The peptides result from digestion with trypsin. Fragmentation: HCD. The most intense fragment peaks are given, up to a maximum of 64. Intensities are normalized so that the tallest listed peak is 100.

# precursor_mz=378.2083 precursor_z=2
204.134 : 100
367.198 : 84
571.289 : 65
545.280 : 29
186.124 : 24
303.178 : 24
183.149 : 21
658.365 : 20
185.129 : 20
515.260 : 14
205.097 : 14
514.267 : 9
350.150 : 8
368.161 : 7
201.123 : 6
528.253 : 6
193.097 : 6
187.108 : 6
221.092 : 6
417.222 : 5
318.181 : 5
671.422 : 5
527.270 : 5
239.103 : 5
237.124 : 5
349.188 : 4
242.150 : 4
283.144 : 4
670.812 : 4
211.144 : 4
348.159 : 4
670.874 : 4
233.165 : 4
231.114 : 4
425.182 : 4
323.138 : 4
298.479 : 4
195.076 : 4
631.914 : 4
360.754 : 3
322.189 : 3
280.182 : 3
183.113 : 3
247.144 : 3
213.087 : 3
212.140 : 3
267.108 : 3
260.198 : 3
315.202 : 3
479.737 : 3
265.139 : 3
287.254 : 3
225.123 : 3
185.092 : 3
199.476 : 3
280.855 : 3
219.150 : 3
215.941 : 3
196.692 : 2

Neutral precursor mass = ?
Using (m/z − 1.00728) × 2, the mass is 754.402 Da.

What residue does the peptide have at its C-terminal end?
Lysine, K.

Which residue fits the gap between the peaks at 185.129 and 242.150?
Taking the difference yields 57.021, in agreement with glycine (G), residue mass 57.021.

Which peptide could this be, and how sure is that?
ALGFYGK
Probability: 98%

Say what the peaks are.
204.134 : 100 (y2)
367.198 : 84 (y3)
571.289 : 65 (y5)
545.280 : 29 (none)
186.124 : 24 (y2-H2O)
303.178 : 24 (none)
183.149 : 21 (none)
658.365 : 20 (none)
185.129 : 20 (b2)
515.260 : 14 (none)
205.097 : 14 (GF internal)
514.267 : 9 (y4)
350.150 : 8 (none)
368.161 : 7 (GFY internal)
201.123 : 6 (none)
528.253 : 6 (none)
193.097 : 6 (YG-CO internal)
187.108 : 6 (y2-NH3)
221.092 : 6 (YG internal)
417.222 : 5 (none)
318.181 : 5 (LGF internal)
671.422 : 5 (none)
527.270 : 5 (none)
239.103 : 5 (none)
237.124 : 5 (none)
349.188 : 4 (y3-H2O)
242.150 : 4 (b3)
283.144 : 4 (none)
670.812 : 4 (none)
211.144 : 4 (none)
348.159 : 4 (none)
670.874 : 4 (none)
233.165 : 4 (none)
231.114 : 4 (none)
425.182 : 4 (GFYG internal)
323.138 : 4 (none)
298.479 : 4 (none)
195.076 : 4 (none)
631.914 : 4 (none)
360.754 : 3 (none)
322.189 : 3 (none)
280.182 : 3 (none)
183.113 : 3 (none)
247.144 : 3 (none)
213.087 : 3 (none)
212.140 : 3 (none)
267.108 : 3 (none)
260.198 : 3 (none)
315.202 : 3 (none)
479.737 : 3 (none)
265.139 : 3 (none)
287.254 : 3 (none)
225.123 : 3 (none)
185.092 : 3 (none)
199.476 : 3 (none)
280.855 : 3 (none)
219.150 : 3 (none)
215.941 : 3 (none)
196.692 : 2 (none)

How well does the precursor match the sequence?
The calculated m/z is 378.2080, so the error is +0.9 ppm.

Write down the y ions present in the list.
y2, y3, y4 and y5.